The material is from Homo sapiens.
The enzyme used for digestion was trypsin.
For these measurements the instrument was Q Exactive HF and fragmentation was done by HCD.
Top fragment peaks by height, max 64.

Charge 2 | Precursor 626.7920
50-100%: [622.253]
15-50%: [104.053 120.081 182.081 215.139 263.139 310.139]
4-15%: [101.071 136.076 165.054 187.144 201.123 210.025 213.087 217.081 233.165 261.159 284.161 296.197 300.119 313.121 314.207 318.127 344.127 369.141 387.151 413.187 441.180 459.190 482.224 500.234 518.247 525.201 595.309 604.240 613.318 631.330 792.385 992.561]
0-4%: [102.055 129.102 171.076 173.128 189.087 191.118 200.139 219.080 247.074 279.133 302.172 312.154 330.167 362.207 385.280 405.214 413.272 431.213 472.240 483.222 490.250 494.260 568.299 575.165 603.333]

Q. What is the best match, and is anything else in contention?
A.
- ISETSLPPDMY	0.99

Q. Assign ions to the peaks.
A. 182.081 y1; 313.121 y2; 525.201 y4; 622.253 y5; 201.123 b2; 330.167 b3; 431.213 b4; 518.247 b5; 631.330 b6; 604.240 y5-H2O; 312.154 b3-H2O; 500.234 b5-H2O; 613.318 b6-H2O; 173.128 a2; 302.172 a3; 490.250 a5; 603.333 a6; 171.076 internal TS-H2O; 189.087 internal TS; 213.087 internal PD; 217.081 internal SE; 219.080 internal DM-CO; 247.074 internal DM; 300.119 internal SET-H2O; 310.139 internal PPD; 318.127 internal SET; 344.127 internal PDM; 441.180 internal PPDM; 102.055 Imm-E; 104.053 Imm-M; 136.076 Imm-Y

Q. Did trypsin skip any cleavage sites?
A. Missed sites: 0.